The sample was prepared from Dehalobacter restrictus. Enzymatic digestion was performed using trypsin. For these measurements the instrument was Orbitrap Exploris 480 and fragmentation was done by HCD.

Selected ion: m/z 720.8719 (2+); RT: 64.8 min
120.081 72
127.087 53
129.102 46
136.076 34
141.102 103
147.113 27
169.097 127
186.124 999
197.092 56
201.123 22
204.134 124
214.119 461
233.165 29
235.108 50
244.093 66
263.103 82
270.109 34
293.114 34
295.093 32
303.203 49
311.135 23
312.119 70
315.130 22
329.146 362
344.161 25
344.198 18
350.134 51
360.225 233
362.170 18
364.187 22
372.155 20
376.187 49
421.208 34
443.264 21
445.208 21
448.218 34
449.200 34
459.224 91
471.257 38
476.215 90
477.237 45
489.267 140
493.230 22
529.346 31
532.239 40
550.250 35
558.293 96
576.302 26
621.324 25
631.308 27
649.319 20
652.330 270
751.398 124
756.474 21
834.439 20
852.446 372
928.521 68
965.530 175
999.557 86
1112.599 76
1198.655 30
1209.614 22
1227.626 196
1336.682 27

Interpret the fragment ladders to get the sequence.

Given a precursor m/z of 720.8719 and a charge of 2+, the neutral mass equals 1439.729 Da.

Take water plus a proton (19.018) as the start and read the y series from the C-terminus:
y1 147.113: +128.095 = K
y2 204.134: +57.021 = G
y3 303.203: +99.069 = V
y4 360.225: +57.022 = G
y5 489.267: +129.042 = E
y6 652.330: +163.063 = Y
y7 751.398: +99.068 = V
y8 852.446: +101.048 = T
y9 965.530: +113.084 = L/I
y10 1112.599: +147.069 = F
y11 1227.626: +115.027 = D
End of the y ladder to MH+: 213.11 = possibly G + R, or N + V

b-ion series, N-terminus onward, starting at 1.007 (a proton):
b2 214.119: +213.112 = possibly G + R, or N + V
b3 329.146: +115.027 = D
b4 476.215: +147.069 = F

These steps get as far as (213.112 Da)DFLTVYEGVGK, leaving the gaps open. Leu and Ile weigh the same, so both are written L.

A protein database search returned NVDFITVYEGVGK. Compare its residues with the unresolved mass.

213.112 = NV (calculated 213.111)
Whole peptide: calculated 1439.730 Da, measured 1439.729.

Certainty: secure
Fragment annotation: 120.081 is immonium F, 129.102 is y1-H2O, 136.076 is immonium Y, 147.113 is y1, 186.124 is a2, 197.092 is b2-NH3, 201.123 is TV internal, 204.134 is y2, 214.119 is b2, 235.108 is DF-CO internal, 263.103 is DF internal, 293.114 is YE internal, 303.203 is y3, 311.135 is b3-H2O, 312.119 is b3-NH3, 329.146 is b3, 350.134 is YEG internal, 360.225 is y4, 362.170 is VDF internal, 364.187 is TVY internal, 376.187 is DFI internal, 448.218 is a4, 449.200 is VYEG internal, 471.257 is y5-H2O, 476.215 is b4, 477.237 is DFIT internal, 489.267 is y5, 493.230 is TVYE internal, 652.330 is y6, 751.398 is y7, 834.439 is y8-H2O, 852.446 is y8, 965.530 is y9, 1112.599 is y10, 1209.614 is y11-H2O, 1227.626 is y11